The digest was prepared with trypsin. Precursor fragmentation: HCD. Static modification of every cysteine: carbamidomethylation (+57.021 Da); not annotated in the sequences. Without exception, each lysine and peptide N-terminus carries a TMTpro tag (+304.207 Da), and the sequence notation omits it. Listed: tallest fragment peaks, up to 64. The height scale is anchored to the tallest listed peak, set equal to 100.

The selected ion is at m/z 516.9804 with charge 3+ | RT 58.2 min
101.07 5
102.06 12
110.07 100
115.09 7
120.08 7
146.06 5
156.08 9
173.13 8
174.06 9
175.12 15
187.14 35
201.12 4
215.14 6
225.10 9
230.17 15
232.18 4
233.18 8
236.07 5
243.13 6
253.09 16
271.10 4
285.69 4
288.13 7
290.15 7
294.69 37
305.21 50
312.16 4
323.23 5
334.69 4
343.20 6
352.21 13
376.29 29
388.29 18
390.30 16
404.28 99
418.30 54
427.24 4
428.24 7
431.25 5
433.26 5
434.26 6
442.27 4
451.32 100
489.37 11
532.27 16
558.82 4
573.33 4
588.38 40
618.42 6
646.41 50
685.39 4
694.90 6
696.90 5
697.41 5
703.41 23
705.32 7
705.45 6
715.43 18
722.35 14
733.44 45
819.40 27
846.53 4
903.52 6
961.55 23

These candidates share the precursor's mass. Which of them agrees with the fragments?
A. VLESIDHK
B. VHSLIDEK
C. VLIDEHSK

Best fit: A
Count the b and y ions that match: 12 for A, 3 for B and 3 for C.

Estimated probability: 99%
Annotated peaks: immonium E at 102.06, immonium H at 110.07, internal SI-CO at 173.13, internal SI at 201.12, internal LE-CO at 215.14, internal DH-CO at 225.10, internal LE at 243.13, internal DH at 253.09, y2(2+) at 294.69, intact tag at 305.21, y3-H2O(2+) at 343.20, y3(2+) at 352.21, a1 at 376.29, b1 at 404.28, y1 at 451.32, a2 at 489.37, y7(2+) at 573.33, y2 at 588.38, a3 at 618.42, b3 at 646.41, y3-H2O at 685.39, y3 at 703.41, a4 at 705.45, b4-H2O at 715.43, b4 at 733.44, b5 at 846.53, y5 at 903.52, b6 at 961.55